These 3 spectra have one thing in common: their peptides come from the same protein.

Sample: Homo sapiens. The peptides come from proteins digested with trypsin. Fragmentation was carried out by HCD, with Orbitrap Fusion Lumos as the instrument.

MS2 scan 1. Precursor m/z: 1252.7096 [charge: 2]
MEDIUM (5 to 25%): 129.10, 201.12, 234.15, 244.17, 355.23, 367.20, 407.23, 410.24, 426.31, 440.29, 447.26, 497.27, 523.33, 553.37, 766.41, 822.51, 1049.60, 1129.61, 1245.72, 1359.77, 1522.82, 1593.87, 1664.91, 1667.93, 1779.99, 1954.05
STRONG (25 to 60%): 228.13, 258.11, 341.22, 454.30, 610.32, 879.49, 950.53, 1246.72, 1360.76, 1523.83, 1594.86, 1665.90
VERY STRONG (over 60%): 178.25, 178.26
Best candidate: GAVILVSSIAAYNPVVALGVYNVSK
Chance of being right: 99%
Matched peaks: b_5 at 454.30 | y_13 M+1 at 1360.76 | y_5 at 610.32 | b_4 at 341.22 | y_9 at 950.53 | b_3 at 228.13 | y_8 at 879.49 | y_7 at 766.41 | y_13 at 1359.77 | y_12 at 1245.72 | b_6 at 553.37 | y_14 at 1522.82 | y_4 at 447.26 | y_16 at 1664.91 | y_10 at 1049.60 | y_15 at 1593.87 | b_9-H2O at 822.51 | y_1-H2O at 129.10 | y_2 at 234.15 | internal-NPVV at 410.24 | a_5 at 426.31

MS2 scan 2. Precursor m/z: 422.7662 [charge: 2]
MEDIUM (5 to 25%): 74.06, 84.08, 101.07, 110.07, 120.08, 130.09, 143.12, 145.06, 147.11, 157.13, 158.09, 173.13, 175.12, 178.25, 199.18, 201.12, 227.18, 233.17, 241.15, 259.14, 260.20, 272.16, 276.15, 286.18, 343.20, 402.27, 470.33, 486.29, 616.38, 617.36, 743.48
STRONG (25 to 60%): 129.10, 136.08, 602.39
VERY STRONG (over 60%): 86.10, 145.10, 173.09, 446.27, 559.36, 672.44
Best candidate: TALLGLTR
Chance of being right: 99%
Matched peaks: imm(L/I) at 86.10 | y_4 at 446.27 | y_5 at 559.36 | b_2 at 173.09 | a_2 at 145.10 | y_6 at 672.44 | internal-LL-CO at 199.18 | b_3 at 286.18 | y_1 at 175.12 | a_1 at 74.06 | y_7 at 743.48 | internal-LL at 227.18 | y_2-NH3 at 259.14 | internal-GLT at 272.16 | y_1-NH3 at 158.09

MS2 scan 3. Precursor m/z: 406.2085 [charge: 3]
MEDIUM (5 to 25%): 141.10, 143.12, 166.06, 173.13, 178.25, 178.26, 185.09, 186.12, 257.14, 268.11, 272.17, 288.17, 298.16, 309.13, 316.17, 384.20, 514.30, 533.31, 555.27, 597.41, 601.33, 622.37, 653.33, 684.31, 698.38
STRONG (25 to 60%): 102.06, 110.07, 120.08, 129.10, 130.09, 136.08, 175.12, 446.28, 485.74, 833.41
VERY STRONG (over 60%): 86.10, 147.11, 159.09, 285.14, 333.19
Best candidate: VFHGNESLWK
Chance of being right: 99%
Matched peaks: imm(W) at 159.09 | y_2 at 333.19 | y_1 at 147.11 | internal-FH at 285.14 | imm(L/I) at 86.10 | imm(H) at 110.07 | y_1-NH3 at 130.09 | y_1-H2O at 129.10 | imm(F) at 120.08 | y_7 at 833.41 | y_8^2 at 485.74 | imm(E) at 102.06 | y_3 at 446.28 | internal-FH-CO at 257.14 | y_2-NH3 at 316.17 | y_4 at 533.31 | b_5 at 555.27 | b_3 at 384.20 | internal-HGN at 309.13 | b_6 at 684.31

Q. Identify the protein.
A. Dehydrogenase/reductase SDR family member 2, mitochondrial (DHRS2, Q13268).

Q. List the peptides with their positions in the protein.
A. GAVILVSSIAAYNPVVALGVYNVSK (165-189), TALLGLTR (190-197), VFHGNESLWK (225-234).

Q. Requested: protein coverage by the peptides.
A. Sequence coverage is 15% (43 of 280 residues).